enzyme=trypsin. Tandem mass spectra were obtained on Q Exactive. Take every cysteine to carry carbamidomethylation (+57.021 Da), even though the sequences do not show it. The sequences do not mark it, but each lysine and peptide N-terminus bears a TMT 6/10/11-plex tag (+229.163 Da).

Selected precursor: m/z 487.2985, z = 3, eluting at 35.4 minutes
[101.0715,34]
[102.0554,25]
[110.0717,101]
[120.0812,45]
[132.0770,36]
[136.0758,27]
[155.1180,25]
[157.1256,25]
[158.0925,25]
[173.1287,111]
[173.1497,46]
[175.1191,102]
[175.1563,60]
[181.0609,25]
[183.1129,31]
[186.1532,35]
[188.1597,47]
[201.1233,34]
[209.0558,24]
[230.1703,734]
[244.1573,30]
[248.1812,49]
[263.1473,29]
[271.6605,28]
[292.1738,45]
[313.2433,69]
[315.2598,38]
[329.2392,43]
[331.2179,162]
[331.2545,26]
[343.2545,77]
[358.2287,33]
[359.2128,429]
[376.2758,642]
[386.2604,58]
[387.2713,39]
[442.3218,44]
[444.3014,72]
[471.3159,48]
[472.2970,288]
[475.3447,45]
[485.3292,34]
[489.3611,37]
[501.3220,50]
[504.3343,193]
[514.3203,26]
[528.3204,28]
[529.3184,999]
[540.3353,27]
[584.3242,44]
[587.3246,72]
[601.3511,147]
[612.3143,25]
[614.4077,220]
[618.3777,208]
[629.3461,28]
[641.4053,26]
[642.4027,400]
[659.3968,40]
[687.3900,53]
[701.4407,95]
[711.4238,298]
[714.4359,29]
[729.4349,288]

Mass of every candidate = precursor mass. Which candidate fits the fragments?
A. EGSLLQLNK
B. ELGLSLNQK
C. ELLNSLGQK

Which one? B, ELGLSLNQK. Matches among the b and y ions: 3 for A, 8 for B and 4 for C.

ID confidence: 0.99
Fragment assignments: 376.28 [y1 +K] | 504.33 [y2 +Q] | 618.38 [y3 +N] | 359.21 [b1 +E] | 472.30 [b2 +L] | 529.32 [b3 +G] | 642.40 [b4 +L] | 729.43 [b5 +S] | 244.16 [y2-NH3++] | 601.35 [y3-NH3] | 714.44 [y4-NH3] | 711.42 [b5-H2O] | 331.22 [a1] | 444.30 [a2] | 501.32 [a3] | 614.41 [a4] | 701.44 [a5] | 173.13 [LS-CO internal] | 183.11 [LS-H2O internal] | 201.12 [LS internal] | 101.07 [imm(Q)] | 102.06 [imm(E)] | 230.17 [tag ion]